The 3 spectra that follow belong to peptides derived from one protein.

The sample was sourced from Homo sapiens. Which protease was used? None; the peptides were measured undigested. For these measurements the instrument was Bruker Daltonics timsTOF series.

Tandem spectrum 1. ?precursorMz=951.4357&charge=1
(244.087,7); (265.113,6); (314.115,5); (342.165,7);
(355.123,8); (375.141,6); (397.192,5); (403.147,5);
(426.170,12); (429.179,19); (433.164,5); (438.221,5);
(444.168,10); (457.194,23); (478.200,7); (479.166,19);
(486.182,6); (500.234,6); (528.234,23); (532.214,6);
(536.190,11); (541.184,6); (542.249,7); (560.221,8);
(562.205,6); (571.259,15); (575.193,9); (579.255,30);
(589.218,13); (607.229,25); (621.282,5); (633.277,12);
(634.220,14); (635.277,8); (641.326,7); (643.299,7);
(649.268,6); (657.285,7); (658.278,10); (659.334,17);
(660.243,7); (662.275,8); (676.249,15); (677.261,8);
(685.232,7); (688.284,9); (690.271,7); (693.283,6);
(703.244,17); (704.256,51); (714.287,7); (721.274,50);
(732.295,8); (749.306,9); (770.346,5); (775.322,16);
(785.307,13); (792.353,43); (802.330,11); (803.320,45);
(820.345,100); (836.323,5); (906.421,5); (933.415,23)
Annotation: 659.334 -> y7, 479.166 -> b4, 536.190 -> b5 +G, 607.229 -> b6 +A, 721.274 -> b7 +N, 820.345 -> b8 +V, 571.259 -> y6-NH3, 641.326 -> y7-H2O, 770.346 -> y8-H2O, 589.218 -> b6-H2O, 703.244 -> b7-H2O, 704.256 -> b7-NH3, 802.330 -> b8-H2O, 803.320 -> b8-NH3, 265.113 -> a2, 693.283 -> a7, 792.353 -> a8, 933.415 -> parent-H2O, 244.087 -> ADG internal
Suggested sequence: YEADGANVL
Posterior probability: 99%

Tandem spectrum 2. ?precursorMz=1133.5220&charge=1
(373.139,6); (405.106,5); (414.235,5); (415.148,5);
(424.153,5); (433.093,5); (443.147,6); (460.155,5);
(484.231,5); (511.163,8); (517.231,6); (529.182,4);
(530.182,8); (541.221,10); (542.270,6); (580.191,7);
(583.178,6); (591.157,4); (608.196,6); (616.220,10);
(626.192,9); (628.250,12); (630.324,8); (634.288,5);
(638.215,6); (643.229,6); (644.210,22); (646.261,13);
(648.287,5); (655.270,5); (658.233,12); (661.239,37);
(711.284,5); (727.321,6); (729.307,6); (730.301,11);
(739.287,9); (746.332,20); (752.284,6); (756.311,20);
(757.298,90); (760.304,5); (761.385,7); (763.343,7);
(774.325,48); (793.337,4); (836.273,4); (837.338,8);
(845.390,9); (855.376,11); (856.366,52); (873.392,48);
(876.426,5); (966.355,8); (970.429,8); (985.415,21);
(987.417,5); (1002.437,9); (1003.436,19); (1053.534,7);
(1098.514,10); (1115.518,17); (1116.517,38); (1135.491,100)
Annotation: 876.426 -> y8, 373.139 -> b3 +QED, 661.239 -> b6 +SSN, 774.325 -> b7 +I, 873.392 -> b8 +V, 1002.437 -> b9 +E, 529.182 -> b5-H2O, 643.229 -> b6-H2O, 644.210 -> b6-NH3, 756.311 -> b7-H2O, 757.298 -> b7-NH3, 855.376 -> b8-H2O, 856.366 -> b8-NH3, 985.415 -> b9-NH3, 746.332 -> a7, 845.390 -> a8, 1115.518 -> parent-H2O, 1116.517 -> parent-NH3, 414.235 -> SNIV internal
Suggested sequence: QEDSSNIVEL
Posterior probability: 99%

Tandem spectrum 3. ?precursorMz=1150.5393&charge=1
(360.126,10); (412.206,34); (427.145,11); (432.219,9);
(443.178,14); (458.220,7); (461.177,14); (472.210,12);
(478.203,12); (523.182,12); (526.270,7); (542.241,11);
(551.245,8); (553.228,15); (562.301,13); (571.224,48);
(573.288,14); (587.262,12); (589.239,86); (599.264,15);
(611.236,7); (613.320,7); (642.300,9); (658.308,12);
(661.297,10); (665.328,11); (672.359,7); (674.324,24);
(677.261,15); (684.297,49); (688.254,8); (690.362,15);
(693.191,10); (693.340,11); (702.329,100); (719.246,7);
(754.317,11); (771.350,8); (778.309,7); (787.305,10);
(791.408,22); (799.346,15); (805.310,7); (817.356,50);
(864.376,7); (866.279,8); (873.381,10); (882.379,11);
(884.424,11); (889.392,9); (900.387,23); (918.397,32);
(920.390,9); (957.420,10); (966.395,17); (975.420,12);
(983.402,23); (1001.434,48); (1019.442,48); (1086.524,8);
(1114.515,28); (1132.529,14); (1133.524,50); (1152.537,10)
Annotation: 562.301 -> y5, 690.362 -> y6 +Q, 791.408 -> y7 +T, 461.177 -> b4, 589.239 -> b5 +Q, 702.329 -> b6 +I, 817.356 -> b7 +D, 918.397 -> b8 +T, 1019.442 -> b9 +T, 672.359 -> y6-H2O, 571.224 -> b5-H2O, 799.346 -> b7-H2O, 900.387 -> b8-H2O, 1001.434 -> b9-H2O, 674.324 -> a6, 1132.529 -> parent-H2O, 1133.524 -> parent-NH3, 458.220 -> TQID internal
Suggested sequence: TEETQIDTTL
Posterior probability: 99%

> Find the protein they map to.
Integrin beta-4 (ITGB4, P16144).